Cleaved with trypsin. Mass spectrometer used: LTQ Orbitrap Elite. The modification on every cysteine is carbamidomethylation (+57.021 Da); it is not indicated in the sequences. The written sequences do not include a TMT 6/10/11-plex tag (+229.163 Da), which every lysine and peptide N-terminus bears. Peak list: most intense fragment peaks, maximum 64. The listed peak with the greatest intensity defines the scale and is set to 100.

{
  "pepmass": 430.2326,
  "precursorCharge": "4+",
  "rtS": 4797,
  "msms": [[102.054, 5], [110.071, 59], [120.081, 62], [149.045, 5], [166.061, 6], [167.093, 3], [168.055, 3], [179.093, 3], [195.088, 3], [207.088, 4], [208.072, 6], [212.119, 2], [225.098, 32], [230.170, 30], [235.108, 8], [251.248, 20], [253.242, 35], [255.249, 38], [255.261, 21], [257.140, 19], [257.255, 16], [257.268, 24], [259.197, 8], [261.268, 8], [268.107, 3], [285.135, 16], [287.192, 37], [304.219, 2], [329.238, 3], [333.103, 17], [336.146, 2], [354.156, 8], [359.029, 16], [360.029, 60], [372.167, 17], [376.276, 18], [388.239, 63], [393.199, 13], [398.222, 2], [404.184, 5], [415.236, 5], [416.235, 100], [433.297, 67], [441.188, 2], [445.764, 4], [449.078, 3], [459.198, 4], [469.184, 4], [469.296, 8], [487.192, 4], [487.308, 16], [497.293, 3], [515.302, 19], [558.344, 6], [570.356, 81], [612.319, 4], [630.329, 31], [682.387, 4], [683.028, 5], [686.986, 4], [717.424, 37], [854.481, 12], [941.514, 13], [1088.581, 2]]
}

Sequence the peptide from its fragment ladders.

The precursor sits at m/z 430.2326 with charge 4+, so the neutral mass is 1716.901 Da.

Starting from water plus a proton (19.018), the y series reads from the C-terminus:
y1 376.276: +357.258 = K(+229.16)
y2 433.297: +57.021 = G
y3 570.356: +137.059 = H
y4 717.424: +147.068 = F
y5 854.481: +137.057 = H
y6 941.514: +87.033 = S
y7 1088.581: +147.067 = F
Going from the last y ion to the whole peptide (MH+): 629.33 = a stretch of undetermined residues

Beginning at a proton (1.007), read the b ions from the N-terminus:
b1 287.192: +286.185 = G with the terminal +229.16
b2 416.235: +129.043 = possibly E
b3 515.302: +99.067 = V
b4 630.329: +115.027 = D

Putting the steps together: G[gap 129.043]VDFSHFHGK. This is not a full sequence.

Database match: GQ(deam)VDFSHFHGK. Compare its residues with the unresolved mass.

Gap 129.043 -> Q(deam) (129.043)
The peptide's calculated mass is 1716.899 Da.

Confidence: 99%
Peak identities:
110.071  immonium H
120.081  immonium F
167.093  HG-CO internal
195.088  HG internal
207.088  SH-H2O internal
225.098  SH internal
230.170  tag ion
235.108  FS internal
257.140  HF-CO internal
259.197  a1
285.135  HF internal
287.192  b1
354.156  FSH-H2O internal
372.167  FSH internal
376.276  y1
388.239  a2
398.222  b2-H2O
416.235  b2
433.297  y2
487.192  DFSH internal
487.308  a3
497.293  b3-H2O
515.302  b3
570.356  y3
612.319  b4-H2O
630.329  b4
717.424  y4
854.481  y5
941.514  y6
1088.581  y7